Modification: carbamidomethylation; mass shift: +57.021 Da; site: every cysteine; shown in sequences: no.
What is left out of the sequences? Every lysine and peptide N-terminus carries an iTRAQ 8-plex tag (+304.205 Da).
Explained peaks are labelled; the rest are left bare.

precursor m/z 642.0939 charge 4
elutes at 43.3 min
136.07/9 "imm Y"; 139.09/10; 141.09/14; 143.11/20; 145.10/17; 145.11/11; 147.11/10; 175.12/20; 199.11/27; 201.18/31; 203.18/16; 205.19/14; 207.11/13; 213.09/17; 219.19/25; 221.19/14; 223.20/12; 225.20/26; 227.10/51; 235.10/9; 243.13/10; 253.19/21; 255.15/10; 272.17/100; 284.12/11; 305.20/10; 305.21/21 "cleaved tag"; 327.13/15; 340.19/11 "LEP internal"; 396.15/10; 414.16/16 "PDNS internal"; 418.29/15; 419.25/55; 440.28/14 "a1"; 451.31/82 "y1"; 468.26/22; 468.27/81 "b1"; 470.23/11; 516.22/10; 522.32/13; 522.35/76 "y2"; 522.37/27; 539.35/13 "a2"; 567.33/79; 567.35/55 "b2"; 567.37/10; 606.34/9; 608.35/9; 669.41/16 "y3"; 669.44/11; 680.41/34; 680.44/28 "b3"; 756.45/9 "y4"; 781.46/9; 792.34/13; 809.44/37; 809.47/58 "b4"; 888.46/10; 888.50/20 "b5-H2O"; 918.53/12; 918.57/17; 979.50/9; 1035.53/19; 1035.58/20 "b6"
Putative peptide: YVLEPEISFTPDNSFAK
Confidence in the match: 0.99
Next best: none found
Modified residues: only the fixed ones; Molecular formula: C105[13C]14H181N25[15N]2O35; Calculated mass: 2564.3624 Da; Precursor mass error: -6.2 ppm; Share of listed intensity explained: 35%; Bonds covered: 9 of 16; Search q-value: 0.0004; Taxon: Felis catus; Neutral mass: 2564.346 Da; Residues the ladder does not order: P5-E6, I7-N13

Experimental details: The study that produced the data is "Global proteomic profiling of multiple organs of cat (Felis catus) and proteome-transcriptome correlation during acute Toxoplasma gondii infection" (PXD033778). Taxonomy: Felis catus. Recorded for this sample: time: 7 days post-infection. Peptides were produced with trypsin as the protease. Note that the instrument was TripleTOF 5600.